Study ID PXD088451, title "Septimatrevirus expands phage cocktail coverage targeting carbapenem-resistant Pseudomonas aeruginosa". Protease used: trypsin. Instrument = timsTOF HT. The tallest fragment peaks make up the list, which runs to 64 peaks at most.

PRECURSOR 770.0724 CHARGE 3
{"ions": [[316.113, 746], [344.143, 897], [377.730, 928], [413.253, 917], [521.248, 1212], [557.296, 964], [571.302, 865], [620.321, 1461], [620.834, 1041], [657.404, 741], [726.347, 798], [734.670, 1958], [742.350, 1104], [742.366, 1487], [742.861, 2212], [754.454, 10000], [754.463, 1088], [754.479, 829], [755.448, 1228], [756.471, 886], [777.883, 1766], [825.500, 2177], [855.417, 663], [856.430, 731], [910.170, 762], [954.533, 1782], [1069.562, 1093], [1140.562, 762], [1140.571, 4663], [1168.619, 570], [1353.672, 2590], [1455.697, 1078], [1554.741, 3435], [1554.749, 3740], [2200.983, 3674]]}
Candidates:
  TQK[+57.0215]PEDVWVVDEAPAANLIR, doubtful, 30%
Ion assignments: 316.113 internal DEA, 344.143 internal EDV, 377.730 y7^2, 413.253 y8^2, 521.248 b8^2, 620.321 b10^2, 657.404 y6, 726.347 internal PEDVWV, 742.350 b12^2, 754.454 y7, 777.883 b13^2, 825.500 y8, 855.417 b7, 954.533 y9, 1069.562 y10, 1140.571 b9, 1168.619 y11, 1554.741 b13